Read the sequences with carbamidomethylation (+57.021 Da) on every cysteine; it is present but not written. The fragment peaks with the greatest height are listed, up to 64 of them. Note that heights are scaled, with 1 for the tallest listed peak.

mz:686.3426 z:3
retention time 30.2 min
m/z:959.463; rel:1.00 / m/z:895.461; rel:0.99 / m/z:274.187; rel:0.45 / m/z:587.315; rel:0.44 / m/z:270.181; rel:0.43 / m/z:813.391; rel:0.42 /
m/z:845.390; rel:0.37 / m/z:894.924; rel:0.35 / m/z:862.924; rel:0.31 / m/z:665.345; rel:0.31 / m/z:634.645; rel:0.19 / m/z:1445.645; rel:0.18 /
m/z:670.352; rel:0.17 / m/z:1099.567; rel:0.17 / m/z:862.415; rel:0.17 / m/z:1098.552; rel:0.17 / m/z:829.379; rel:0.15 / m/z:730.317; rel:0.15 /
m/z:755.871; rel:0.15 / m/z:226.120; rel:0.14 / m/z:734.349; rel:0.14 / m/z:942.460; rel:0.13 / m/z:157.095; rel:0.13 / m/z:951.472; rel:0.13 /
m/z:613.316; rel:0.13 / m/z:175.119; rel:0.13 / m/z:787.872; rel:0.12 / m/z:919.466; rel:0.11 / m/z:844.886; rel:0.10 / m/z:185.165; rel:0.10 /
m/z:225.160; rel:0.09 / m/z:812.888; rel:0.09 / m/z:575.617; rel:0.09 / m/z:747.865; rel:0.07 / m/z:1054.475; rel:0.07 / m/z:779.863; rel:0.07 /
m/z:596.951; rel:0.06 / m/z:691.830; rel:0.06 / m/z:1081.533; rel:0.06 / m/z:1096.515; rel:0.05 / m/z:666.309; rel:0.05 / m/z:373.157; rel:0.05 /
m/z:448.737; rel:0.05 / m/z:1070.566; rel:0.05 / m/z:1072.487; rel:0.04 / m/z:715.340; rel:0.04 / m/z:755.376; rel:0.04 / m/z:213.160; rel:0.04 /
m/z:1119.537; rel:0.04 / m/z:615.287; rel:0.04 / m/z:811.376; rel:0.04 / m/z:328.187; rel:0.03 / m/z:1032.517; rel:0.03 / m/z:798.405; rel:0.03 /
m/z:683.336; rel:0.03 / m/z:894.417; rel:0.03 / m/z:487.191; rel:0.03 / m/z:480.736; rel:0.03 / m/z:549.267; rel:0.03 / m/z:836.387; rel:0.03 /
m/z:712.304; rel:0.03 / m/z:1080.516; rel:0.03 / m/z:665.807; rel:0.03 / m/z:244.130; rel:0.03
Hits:
* GVIVDKDFSHPQM[Oxidation]PSEVR 99%
Modifications: oxidation on M13
Monoisotopic mass: 2056.0048 Da
Source protein: T-complex protein 1 subunit epsilon (SMACR_06155, A0A8S8ZFU0)
Position in protein: 232-249
Species: Sordaria macrospora
Order not shown by the fragments: G1-V2, D5-K6, F8-S9, P14-E16
Ions assigned: 157.095 (b2), 175.119 (y1), 185.165 (int VI-CO), 213.160 (int VI), 226.120 (int PQ), 244.130 (int DK), 270.181 (b3), 274.187 (y2), 328.187 (int IVD), 373.157 (int PQM[Oxidation]), 487.191 (int DFSH), 587.315 (y5), 665.807 (y11++), 670.352 (y6-CH4SO), 734.349 (y6), 798.405 (y7-CH4SO), 812.888 (y14-CH4SO++), 836.387 (y14-NH3++), 844.886 (y14++), 845.390 (y7-NH3), 862.415 (y7), 894.417 (y15++), 895.461 (y8-CH4SO), 942.460 (y16-NH3++), 959.463 (y8), 1032.517 (y9-CH4SO), 1070.566 (a10), 1081.533 (b10-NH3), 1096.515 (y9), 1098.552 (b10), 1445.645 (y12)

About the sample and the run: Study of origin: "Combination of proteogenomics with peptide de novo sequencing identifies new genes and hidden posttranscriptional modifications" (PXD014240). Origin (species): Sordaria macrospora. Sample details: strain: R19027 (wild type); genotype: wild type; genome: PRJNA391581; material: mycelium; time: 7 days; medium: BMM liquid medium; method: trypsin digestion, pH 8. The proteins were cleaved with trypsin.